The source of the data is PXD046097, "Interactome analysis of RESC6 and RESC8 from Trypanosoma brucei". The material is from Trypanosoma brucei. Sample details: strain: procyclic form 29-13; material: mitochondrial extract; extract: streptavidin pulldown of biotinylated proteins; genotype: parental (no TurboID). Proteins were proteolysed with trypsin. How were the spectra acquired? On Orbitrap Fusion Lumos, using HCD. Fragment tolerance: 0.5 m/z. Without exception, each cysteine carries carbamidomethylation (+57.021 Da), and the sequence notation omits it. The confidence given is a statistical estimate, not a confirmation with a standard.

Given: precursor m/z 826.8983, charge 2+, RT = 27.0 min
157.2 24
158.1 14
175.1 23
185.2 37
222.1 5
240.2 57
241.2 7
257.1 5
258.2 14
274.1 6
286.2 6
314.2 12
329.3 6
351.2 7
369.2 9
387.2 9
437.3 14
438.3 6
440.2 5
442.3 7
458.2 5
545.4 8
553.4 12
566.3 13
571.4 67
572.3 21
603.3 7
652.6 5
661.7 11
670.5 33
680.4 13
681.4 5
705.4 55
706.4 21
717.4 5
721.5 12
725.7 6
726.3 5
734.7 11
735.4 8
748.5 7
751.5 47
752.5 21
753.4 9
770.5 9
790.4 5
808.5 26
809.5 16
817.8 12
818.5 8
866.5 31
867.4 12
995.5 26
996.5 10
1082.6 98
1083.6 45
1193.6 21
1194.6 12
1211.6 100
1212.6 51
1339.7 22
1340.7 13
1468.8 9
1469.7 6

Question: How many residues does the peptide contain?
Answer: Residues: 14.

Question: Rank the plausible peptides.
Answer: LAEKESEDANEYVR (almost certain, 99%)

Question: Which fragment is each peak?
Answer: 1211.6: y10, 1082.6: y9, 571.4: b5, 1212.6: y10 isotope, 751.5: y6, 1083.6: y9 isotope, 185.2: b2, 670.5: y11²⁺, 866.5: y7, 995.5: y8, 157.2: a2 or y1-H2O, 175.1: y1, 1339.7: y11, 1193.6: y10-H2O, 752.5: y6 isotope, 572.3: b5 isotope, 437.3: y3, 566.3: y4, 680.4: y5, 1340.7: y11 isotope, 553.4: b5-H2O, 867.4: y7 isotope, 314.2: b3, 817.8: p-H2O²⁺, 734.7: y12²⁺, 996.5: y8 isotope, 770.5: y13²⁺ or b7-NH3, 1468.8: y12, 442.3: b4, 274.1: y2, 1469.7: y12 isotope, 286.2: a3, 438.3: y3 isotope, 681.4: y5 isotope, 257.1: y2-NH3

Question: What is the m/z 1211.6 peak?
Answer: At m/z 1211.6 the ion is y10, which denotes the last 10 residues (ESEDANEYVR), charge 1+.

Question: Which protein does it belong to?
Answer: Clu domain-containing protein (Tb08.4A8.470, Q57UX4), residues 2159 to 2172.

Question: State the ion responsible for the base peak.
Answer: The peak at m/z 1211.6 comes from y10, that is, the last 10 residues (ESEDANEYVR), charge 1+.